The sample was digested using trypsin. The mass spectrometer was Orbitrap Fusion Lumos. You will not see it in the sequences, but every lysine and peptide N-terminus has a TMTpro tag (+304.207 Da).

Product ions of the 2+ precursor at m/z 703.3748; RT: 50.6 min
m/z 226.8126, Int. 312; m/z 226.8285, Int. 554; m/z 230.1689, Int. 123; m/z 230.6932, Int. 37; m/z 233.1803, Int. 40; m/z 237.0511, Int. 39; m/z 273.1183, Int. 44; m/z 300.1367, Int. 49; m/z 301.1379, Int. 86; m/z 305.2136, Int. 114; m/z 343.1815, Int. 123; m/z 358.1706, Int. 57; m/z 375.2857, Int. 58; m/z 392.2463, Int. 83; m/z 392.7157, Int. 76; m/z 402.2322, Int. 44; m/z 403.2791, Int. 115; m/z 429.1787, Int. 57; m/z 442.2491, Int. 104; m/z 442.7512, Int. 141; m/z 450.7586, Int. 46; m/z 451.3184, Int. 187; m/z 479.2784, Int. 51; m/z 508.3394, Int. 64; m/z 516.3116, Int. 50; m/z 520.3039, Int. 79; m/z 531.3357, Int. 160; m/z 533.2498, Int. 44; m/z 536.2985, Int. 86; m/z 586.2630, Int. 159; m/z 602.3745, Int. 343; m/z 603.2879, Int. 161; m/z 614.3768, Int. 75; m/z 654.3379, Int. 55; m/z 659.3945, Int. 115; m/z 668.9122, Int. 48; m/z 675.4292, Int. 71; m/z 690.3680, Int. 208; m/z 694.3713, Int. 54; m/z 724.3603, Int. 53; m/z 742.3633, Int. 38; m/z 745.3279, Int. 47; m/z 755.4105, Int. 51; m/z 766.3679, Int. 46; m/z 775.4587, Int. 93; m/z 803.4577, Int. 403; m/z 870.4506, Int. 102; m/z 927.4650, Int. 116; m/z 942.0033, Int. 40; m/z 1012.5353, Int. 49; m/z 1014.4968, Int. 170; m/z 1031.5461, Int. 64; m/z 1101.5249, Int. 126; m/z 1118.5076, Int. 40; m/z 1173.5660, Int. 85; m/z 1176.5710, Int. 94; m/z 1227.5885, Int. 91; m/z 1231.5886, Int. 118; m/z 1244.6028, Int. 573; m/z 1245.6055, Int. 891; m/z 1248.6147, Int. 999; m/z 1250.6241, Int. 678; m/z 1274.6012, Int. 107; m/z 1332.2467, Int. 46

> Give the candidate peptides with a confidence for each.
SSGPGLPMAER [99%]

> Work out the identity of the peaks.
tag ion = 305.2136 | y3-NH3 = 358.1706 | b1 = 392.2463 | b2 = 479.2784 | b3 = 536.2985 | y5-NH3 = 586.2630 | y5 = 603.2879 | b5 = 690.3680 | precursor-H2O^2 = 694.3713 | a6 = 775.4587 | b6 = 803.4577 | y8 = 870.4506 | y9 = 927.4650 | y10 = 1014.4968 | b8 = 1031.5461

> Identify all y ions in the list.
y5, y8, y9 and y10.